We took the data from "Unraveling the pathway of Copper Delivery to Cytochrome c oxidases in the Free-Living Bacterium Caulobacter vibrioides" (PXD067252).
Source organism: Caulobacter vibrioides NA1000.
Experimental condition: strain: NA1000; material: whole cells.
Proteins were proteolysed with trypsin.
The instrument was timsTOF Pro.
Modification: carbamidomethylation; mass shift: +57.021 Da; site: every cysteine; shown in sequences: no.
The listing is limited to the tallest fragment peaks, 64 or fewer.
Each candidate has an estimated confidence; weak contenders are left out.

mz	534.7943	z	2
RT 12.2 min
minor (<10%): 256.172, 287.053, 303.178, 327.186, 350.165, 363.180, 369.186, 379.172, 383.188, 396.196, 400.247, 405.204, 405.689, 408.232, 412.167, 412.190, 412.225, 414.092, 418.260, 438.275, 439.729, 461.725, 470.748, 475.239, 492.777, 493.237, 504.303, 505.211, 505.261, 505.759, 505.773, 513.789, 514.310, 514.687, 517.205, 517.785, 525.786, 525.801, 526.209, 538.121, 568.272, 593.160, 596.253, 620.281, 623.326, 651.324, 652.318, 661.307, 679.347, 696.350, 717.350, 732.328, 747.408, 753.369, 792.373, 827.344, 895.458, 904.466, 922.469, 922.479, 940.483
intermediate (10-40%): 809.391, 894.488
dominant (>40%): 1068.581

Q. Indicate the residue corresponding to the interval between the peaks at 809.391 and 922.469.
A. Gap: 113.078 | Match: leucine or isoleucine (L/I) | Residue mass: 113.084

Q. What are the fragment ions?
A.
y4+: 418.260
b2+ +RV: 256.172
b5+ +HEE: 651.324
b7+ +TG: 809.391
b7++: 405.204
b8+ +L: 922.469
y8-NH3+: 895.458
b4-NH3+: 505.261
b7-NH3+: 792.373
b7-H2O++: 396.196
b8-H2O+: 904.466
a5+: 623.326
precursor-H2O++: 525.786
precursor+: 1068.581

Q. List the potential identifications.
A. RVHEETGLK - confident

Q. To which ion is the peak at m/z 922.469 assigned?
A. What appears at m/z 922.469 is b8+, namely the first 8 residues (RVHEETGL), charge 1+.